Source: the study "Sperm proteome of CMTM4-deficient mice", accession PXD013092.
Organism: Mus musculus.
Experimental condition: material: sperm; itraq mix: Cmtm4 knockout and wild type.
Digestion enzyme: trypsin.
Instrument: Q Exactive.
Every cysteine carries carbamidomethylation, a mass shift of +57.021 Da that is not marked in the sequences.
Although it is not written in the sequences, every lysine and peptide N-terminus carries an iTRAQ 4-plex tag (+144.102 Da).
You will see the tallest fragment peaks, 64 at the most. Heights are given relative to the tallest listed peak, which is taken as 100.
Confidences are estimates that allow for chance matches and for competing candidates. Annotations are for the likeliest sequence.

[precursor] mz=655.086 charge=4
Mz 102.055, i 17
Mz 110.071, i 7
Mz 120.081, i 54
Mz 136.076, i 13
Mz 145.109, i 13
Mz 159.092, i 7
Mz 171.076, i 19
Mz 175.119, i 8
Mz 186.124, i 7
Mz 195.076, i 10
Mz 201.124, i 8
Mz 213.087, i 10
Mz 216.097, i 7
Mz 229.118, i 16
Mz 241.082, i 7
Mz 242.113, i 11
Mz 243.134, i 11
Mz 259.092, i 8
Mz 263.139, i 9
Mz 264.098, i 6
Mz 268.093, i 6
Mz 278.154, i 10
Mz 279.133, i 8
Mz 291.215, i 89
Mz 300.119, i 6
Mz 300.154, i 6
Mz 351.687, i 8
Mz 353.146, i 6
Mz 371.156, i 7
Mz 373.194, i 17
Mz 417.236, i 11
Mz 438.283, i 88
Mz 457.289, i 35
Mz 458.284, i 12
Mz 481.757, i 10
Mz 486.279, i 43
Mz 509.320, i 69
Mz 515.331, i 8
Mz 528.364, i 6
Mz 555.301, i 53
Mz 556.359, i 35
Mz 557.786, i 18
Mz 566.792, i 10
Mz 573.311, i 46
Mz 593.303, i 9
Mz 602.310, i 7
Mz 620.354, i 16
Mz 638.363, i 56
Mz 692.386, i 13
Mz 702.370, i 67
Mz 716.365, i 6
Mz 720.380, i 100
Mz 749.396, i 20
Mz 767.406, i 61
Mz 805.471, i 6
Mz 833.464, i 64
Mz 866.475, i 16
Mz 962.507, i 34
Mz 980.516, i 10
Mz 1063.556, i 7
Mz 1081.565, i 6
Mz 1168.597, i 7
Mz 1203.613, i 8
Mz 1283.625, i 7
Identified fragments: {"y1 +K": 291.215, "y2 +F": 438.283, "y3 +A": 509.320, "y4 +E": 638.363, "y5 +E": 767.406, "y6 +V": 866.475, "y7 +N": 980.516, "y8 +T": 1081.565, "y9 +S": 1168.597, "y10 +D": 1283.625, "b2 +NN": 373.194, "b3 +L": 486.279, "b4 +S": 573.311, "b5 +F": 720.380, "b6 +I": 833.464, "b7 +E": 962.507, "b8 +T": 1063.556, "y4-H2O": 620.354, "y5-H2O": 749.396, "y7-H2O^2": 481.757, "b4-H2O": 555.301, "b5-H2O": 702.370, "b10-H2O": 1203.613, "a3": 458.284, "a5": 692.386, "a6": 805.471, "int. LS": 201.124, "int. TN": 216.097, "int. LD": 229.118, "int. EE-H2O": 241.082, "int. IE": 243.134, "int. EE": 259.092, "int. ALD": 300.154, "immonium E": 102.055, "immonium F": 120.081, "cleaved tag": 145.109}
Peptide: NNLSFIETSALDSTNVEEAFK (firm, 99%)
Modifications: only the fixed ones
Chemical formula: C109[13C]6H181N27[15N]2O40
Intensity explained: 78%
Bonds covered: 17 of 20
From protein: Ras-related protein Rab-11B (Rab11b, P46638)
Organism: Mus musculus
Order taken from the database: N1-N2, S9-L11